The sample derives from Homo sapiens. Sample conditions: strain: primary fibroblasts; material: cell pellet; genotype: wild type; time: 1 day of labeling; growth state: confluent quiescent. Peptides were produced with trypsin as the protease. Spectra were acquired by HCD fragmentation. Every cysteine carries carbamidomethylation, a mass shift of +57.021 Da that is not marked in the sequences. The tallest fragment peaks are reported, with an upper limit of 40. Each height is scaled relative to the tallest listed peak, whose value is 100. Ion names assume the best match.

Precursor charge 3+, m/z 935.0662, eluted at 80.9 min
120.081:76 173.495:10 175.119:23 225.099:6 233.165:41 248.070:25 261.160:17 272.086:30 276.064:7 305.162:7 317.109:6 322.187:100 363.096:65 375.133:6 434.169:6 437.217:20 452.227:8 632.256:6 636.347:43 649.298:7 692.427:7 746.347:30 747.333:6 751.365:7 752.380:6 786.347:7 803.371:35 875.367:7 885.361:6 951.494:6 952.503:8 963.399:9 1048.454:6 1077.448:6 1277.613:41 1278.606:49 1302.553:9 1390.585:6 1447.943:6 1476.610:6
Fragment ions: 175.119 is y1; 322.187 is y2; 437.217 is y3; 649.298 is y5; 746.347 is y6; 803.371 is y7; 963.399 is y8; 1077.448 is y9; 1302.553 is y11; 1476.610 is y13; 261.160 is b2; 305.162 is y2-NH3; 786.347 is y7-NH3; 233.165 is a2; 225.099 is internal SH; 317.109 is internal SGGD; 120.081 is Imm-F
Peptide call: IFSGGDQSFSHYSSPQNCGPPDDFR picked at isotope +1 [0.90]
Modified residues: only the fixed ones
Calculated mass: 2801.1776 Da
Cleavages seen: 11 of 24
Taxon: Homo sapiens
Precursor neutral mass: 2802.177 Da (M+1 peak)